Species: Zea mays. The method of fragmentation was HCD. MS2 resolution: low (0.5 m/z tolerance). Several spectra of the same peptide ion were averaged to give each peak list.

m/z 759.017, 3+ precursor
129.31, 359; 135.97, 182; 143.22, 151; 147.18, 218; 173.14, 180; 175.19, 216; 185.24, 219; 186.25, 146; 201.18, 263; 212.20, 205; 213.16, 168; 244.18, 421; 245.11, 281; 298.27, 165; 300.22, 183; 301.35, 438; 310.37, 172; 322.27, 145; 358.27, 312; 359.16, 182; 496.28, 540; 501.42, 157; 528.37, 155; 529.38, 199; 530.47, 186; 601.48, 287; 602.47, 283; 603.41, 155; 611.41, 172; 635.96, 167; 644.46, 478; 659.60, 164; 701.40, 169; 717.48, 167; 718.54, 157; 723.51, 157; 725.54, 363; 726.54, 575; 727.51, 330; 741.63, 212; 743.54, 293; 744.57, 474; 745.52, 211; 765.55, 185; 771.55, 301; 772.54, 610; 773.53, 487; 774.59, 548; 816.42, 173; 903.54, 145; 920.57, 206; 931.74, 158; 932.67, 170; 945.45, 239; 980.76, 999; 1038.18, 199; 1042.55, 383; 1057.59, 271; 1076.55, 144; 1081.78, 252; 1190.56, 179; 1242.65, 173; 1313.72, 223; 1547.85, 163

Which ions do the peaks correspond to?
147.18 (y1 +K), 496.28 (y4 +YGE), 611.41 (y5 +D), 1042.55 (y9), 1242.65 (y11 +TV), 1313.72 (y12 +A), 1547.85 (y14 +PH), 774.59 (y14++), 980.76 (y18++), 1038.18 (y19++ +D), 1081.78 (y20++ +S), 201.18 (b2 +IS), 129.31 (y1-H2O), 765.55 (y14-H2O++), 298.27 (b3-H2O), 173.14 (a2), 135.97 (imm Y)

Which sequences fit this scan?
ISDPSDLPHATVSTNEDYGEK 0.99

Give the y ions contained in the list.
y1, y4, y5, y9, y11, y12, y14, y18, y19 and y20.

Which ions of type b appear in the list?
b2.

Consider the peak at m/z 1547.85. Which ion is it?
Peak at m/z 1547.85, assigned y14: the last 14 residues (PHATVSTNEDYGEK), charge 1+.

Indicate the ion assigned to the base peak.
Ion: y18++. m/z: 980.76. Corresponds to the last 18 residues (PSDLPHATVSTNEDYGEK), charge 2+.